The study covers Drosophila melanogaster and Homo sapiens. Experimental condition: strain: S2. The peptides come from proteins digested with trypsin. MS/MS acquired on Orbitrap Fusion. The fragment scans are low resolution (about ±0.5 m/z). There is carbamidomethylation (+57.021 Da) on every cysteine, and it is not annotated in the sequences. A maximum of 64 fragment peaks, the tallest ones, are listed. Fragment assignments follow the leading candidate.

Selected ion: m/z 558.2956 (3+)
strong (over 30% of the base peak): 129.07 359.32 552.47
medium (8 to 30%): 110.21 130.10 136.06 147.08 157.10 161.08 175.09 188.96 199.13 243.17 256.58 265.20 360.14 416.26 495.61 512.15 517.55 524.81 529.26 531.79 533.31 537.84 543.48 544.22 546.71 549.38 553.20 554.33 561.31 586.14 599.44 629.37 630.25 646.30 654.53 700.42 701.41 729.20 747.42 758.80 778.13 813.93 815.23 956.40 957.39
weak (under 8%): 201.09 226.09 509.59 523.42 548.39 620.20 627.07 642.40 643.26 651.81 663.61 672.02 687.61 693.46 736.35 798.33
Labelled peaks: 157.10 = y1-H2O, 161.08 = a2, 175.09 = y1, 188.96 = b2, 265.20 = y4^2, 359.32 = y6^2, 416.26 = b4, 512.15 = y4-NH3, 524.81 = y14^3, 529.26 = y4 or b10^2, 552.47 = parent-H2O^3, 620.20 = y11-H2O^2, 629.37 = y11^2, 672.02 = b13^2, 956.40 = b9, 957.39 = b9 isotope
Ranked matches:
1. TSARPQSIDTSPTRR 0.90
Modifications: none
Chemical formula: C67H117N25O25
Precursor error: -0.2 ppm
Matched intensity: 37%
Cleavages seen: 7 of 14
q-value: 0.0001
Taxon: Drosophila melanogaster